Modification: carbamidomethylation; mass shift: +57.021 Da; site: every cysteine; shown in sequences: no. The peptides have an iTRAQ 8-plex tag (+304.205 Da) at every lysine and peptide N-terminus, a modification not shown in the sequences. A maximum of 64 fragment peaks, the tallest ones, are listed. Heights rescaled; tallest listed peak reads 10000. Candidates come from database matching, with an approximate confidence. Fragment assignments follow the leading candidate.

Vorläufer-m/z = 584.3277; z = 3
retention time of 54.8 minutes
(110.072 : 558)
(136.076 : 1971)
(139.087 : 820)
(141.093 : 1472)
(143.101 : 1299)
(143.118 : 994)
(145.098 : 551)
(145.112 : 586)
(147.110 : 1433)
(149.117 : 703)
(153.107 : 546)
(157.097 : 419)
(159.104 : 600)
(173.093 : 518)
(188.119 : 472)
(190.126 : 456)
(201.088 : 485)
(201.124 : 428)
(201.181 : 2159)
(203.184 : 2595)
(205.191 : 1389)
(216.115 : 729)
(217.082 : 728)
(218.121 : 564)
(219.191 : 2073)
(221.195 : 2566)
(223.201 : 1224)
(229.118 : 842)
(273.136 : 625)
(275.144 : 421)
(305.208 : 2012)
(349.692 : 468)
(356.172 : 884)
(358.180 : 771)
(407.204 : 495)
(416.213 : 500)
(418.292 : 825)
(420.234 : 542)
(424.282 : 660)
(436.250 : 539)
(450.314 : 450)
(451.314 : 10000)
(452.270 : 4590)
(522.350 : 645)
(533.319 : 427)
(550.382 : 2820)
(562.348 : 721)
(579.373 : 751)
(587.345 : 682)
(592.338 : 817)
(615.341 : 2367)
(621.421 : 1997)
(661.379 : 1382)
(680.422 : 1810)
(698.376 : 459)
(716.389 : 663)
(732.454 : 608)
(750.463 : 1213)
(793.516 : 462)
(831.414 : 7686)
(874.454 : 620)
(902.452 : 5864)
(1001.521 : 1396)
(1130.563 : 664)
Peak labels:
- y1, 451.314
- y2, 550.382
- y3, 621.421
- y4, 750.463
- b2, 615.341
- b3, 716.389
- b4, 831.414
- b5, 902.452
- b6, 1001.521
- b7, 1130.563
- y4-H2O, 732.454
- y6-NH3²⁺, 452.270
- b3-H2O, 698.376
- a1, 424.282
- a2, 587.345
- a5, 874.454
- internal EA-CO, 173.093
- internal EA, 201.088
- internal VE-CO, 201.124
- internal TD, 217.082
- internal VE, 229.118
- Imm-Y, 136.076
Interpretation: FYTDAVEAVK
Match confidence: 0.99
PTMs: only the fixed ones
Calculated mass: 1749.9763 Da
Explained intensity: 54%
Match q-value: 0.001
Neutral mass: 1749.961 Da
Residues whose order the peaks leave open: F1-Y2

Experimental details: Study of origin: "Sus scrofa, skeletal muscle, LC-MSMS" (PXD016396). Species sampled: Sus scrofa domesticus. Sample conditions: run type: fraction series; strain: Duroc x Landrace x Large White crossbred; material: longissimus dorsi skeletal muscle; multiplexed diets: control (1.31% lysine), lysine deficiency (0.83% lysine), lysine rescue, pooled reference; fraction: 12. Enzymatic digestion was performed using trypsin. Precursors were fragmented using HCD; instrument: Orbitrap Fusion.